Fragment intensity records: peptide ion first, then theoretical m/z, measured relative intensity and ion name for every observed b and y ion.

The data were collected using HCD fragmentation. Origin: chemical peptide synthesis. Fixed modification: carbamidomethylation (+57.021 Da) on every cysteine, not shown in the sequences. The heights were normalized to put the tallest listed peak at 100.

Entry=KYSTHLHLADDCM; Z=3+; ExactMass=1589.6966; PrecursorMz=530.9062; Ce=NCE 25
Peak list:
150.058[55] = y1
310.089[10] = y2
434.227[5] = b7 2+
490.769[6] = b8 2+
526.288[9] = b9 2+
583.801[10] = b10 2+
641.315[100] = b11 2+
721.330[99] = b12 2+
731.808[2] = y12 2+
867.447[3] = b7

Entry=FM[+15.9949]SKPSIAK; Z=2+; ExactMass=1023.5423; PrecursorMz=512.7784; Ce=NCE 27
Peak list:
147.113[66] = y1
218.150[27] = y2
295.111[24] = b2
365.727[7] = y7 2+
382.143[14] = b3
439.244[50] = y8 2+
515.319[45] = y5
730.446[100] = y7
807.407[21] = b7
877.481[18] = y8
878.444[26] = b8

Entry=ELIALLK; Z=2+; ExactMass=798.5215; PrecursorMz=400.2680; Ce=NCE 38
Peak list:
147.113[92] = y1
243.134[8] = b2
260.197[100] = y2
373.281[33] = y3
444.318[97] = y4
557.402[31] = y5

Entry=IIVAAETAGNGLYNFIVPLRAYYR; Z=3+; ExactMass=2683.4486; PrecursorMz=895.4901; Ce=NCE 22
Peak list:
175.119[3] = y1
227.175[48] = b2
326.244[32] = b3
397.281[18] = b4
468.318[17] = b5
469.764[13] = y7 2+
519.298[5] = y8 2+
597.361[17] = b6
698.408[13] = b7
706.396[6] = y11 2+
769.445[12] = b8
787.928[11] = y12 2+
826.467[3] = b9
872.980[16] = y14 2+
930.002[16] = y15 2+
958.513[100] = y16 2+
994.031[48] = y17 2+
1044.555[52] = y18 2+
1109.076[45] = y19 2+
1144.595[44] = y20 2+
1180.113[37] = y21 2+
1229.647[41] = y22 2+